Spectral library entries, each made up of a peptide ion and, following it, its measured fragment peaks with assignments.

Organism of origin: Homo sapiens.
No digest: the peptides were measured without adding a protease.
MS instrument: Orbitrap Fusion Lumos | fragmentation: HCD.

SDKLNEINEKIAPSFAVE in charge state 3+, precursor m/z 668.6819
120.08 100 imm(F)
129.10 53
130.05 23 y1-H2O
136.08 15
141.10 12
143.12 16 AV-CO internal
148.06 99 y1
155.08 12
167.08 10 PS-H2O internal
171.08 17
171.11 14 AV internal
185.09 19 PS internal
226.12 10
247.13 93 y2
314.15 16 PSF-H2O internal
331.16 12 b3
332.16 18 PSF internal
375.20 11
403.20 33 APSF internal
426.23 12 b4-H2O
444.25 30 b4
474.23 9
502.26 9 PSFAV internal
556.31 9
558.29 13 b5
641.35 31
678.36 32 b12^2
687.33 39 b6
714.36 9
715.41 13
729.39 9
756.40 11
761.40 63 b14-H2O^2
770.40 67 b14^2
771.40 20
783.39 9 b7-NH3
787.40 21
787.90 23
800.42 44 b7
821.93 9
822.92 16
823.41 22
829.94 23
830.45 27
834.93 30 b15-H2O^2
843.94 68 b15^2
856.95 16
865.46 21
870.46 20 b16-H2O^2
879.46 61 b16^2
887.46 18
897.43 9 b8-NH3
914.46 10 b8
941.56 13
942.55 9
958.50 22
1043.50 20 b9
1060.53 18
1071.58 10
1171.59 9 b10
1243.63 12
1284.67 13 b11
1355.72 33 b12
1426.75 11
Confidence in the match: high